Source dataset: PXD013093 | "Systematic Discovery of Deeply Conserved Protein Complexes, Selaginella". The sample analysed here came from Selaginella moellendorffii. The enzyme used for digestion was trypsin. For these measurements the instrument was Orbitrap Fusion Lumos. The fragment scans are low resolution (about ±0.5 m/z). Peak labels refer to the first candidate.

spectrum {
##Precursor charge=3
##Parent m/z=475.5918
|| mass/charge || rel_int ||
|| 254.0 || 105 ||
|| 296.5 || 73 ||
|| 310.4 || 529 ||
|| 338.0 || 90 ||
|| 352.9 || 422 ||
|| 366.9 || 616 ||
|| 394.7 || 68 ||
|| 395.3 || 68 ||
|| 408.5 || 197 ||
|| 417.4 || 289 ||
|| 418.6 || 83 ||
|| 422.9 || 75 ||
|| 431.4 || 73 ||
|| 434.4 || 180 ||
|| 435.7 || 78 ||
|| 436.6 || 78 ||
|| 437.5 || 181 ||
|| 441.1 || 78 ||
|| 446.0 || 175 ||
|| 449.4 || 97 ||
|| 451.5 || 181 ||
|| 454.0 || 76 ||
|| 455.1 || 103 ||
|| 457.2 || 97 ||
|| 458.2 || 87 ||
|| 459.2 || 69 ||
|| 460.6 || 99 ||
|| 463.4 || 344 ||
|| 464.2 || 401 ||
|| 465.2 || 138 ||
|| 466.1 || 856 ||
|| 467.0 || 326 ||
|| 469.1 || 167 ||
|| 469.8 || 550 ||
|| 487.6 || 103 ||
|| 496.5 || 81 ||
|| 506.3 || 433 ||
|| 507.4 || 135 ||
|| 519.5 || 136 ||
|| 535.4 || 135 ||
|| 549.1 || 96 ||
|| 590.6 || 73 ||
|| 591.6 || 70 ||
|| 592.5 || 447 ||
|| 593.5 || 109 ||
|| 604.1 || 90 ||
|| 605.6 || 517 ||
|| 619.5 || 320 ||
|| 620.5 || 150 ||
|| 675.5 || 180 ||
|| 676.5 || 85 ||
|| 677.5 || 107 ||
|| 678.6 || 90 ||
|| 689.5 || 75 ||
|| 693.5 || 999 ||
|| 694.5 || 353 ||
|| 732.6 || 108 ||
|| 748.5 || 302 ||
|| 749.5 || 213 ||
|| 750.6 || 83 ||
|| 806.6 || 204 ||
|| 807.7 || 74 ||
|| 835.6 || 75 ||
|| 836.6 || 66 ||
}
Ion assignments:
y(4) 434.4
y(5) 535.4
y(6) 592.5
y(7) 693.5
y(8) 806.6
y(9)++ 460.6
b(4) 506.3
b(4)++ 254.0
b(5) 619.5
b(5)++ 310.4
b(6) 732.6
b(6)++ 366.9
b(8)++ 446.0
b(9)++ 496.5
y(7)-H2O 675.5
b(7)-H2O++ 408.5
b(9)-H2O++ 487.6
b(7)++ or y(4)-NH3 417.4
p-H2O+++ 469.8
b(4) isotope 507.4
y(6) isotope 593.5
b(5) isotope 620.5
y(7)-H2O isotope 676.5
y(7) isotope 694.5
y(8) isotope 807.7
Best match: DRPHLITGTGTTR (confidence 0.99)
Modifications: none; Elemental formula: C59H101N21O20; Theoretical neutral mass: 1423.7532 Da; Bond coverage: 6 of 12; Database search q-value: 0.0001; Protein's organism: Selaginella moellendorffii; Observed mass: 1423.754 Da; Order taken from the database: D1-H4, G10-R13